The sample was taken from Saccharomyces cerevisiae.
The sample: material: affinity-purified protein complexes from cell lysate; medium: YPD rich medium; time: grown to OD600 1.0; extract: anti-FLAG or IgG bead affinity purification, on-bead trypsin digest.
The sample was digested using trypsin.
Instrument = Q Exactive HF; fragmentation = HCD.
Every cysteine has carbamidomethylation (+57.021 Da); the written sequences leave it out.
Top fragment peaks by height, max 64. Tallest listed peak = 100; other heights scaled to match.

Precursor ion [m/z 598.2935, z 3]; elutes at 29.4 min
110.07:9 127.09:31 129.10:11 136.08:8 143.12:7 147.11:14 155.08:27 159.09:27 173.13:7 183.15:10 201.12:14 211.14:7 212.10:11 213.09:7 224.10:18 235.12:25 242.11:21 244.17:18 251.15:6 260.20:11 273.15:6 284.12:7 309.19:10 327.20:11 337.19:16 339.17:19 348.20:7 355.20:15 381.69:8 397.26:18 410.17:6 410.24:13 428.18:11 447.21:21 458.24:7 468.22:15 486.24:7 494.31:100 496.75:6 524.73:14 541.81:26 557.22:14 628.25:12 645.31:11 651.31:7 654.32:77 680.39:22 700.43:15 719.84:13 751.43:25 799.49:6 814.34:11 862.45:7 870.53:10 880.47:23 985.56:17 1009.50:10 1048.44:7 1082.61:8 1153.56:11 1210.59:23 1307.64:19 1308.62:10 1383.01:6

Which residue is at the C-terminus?
Lysine [K].

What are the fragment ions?
147.11: y1 +K
260.20: y2 +I
397.26: y3 +H
494.31: y4 +P
680.39: y5 +W
751.43: y6 +A
880.47: y7 +E
1009.50: y8 +E
1153.56: y10 +GS
1210.59: y11 +G
1307.64: y12 +P
654.32: y12++
719.84: y13++ +M
155.08: b2 +GP
242.11: b3 +S
355.20: b4 +L
486.24: b5 +M
129.10: y1-H2O
496.75: y8-NH3++
645.31: y12-H2O++
224.10: b3-H2O
337.19: b4-H2O
468.22: b5-H2O
127.09: a2
327.20: a4
458.24: a5
173.13: int. SL-CO
201.12: int. SL
212.10: int. PGG
235.12: int. PH
251.15: int. HI
348.20: int. PHI
428.18: int. PGGSE
557.22: int. PGGSEE
110.07: imm H
159.09: imm W

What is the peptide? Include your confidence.
GPSLMPGGSEEAWPHIK
Probability correct: 99%

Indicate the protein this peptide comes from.
6-phosphogluconate dehydrogenase, decarboxylating 1 (GND1, P38720), residues 137 to 153.

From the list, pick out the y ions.
y1, y2, y3, y4, y5, y6, y7, y8, y10, y11, y12 and y13.

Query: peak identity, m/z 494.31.
The identity of the m/z 494.31 peak is y4: the last 4 residues (PHIK), charge 1+.